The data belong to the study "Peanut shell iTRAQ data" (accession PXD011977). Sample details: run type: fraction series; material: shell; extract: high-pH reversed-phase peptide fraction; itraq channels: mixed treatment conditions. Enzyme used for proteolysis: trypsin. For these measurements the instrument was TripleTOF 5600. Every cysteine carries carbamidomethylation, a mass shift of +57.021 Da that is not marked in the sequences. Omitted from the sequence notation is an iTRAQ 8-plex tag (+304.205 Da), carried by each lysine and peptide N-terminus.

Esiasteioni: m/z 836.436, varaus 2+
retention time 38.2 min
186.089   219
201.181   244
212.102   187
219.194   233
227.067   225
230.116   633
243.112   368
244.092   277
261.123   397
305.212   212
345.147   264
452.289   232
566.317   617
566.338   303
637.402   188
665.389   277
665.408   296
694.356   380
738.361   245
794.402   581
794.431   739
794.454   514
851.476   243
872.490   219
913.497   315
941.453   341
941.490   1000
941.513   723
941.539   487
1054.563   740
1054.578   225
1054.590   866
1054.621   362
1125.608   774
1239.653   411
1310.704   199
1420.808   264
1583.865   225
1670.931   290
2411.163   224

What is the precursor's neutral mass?
Result 1670.857 Da; calc: (m/z − 1.00728) × 2.

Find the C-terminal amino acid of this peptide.
The residue is asparagine (N).

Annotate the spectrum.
[(261.123, "y(2) +QN"), (452.289, "b(1) +F"), (566.317, "b(2) +N"), (665.389, "b(3) +V"), (794.431, "b(4) +E"), (941.513, "b(5) +F"), (1054.590, "b(6) +I"), (1125.608, "b(7) +A"), (1239.653, "b(9) +GG"), (1310.704, "b(10) +A"), (244.092, "y(2)-17"), (345.147, "y(3)-17"), (637.402, "a(3)"), (305.212, "intact tag")]

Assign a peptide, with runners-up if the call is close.
1) FNVEFIAGGATQN: confident, 99%

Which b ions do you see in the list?
b1, b2, b3, b4, b5, b6, b7, b9 and b10.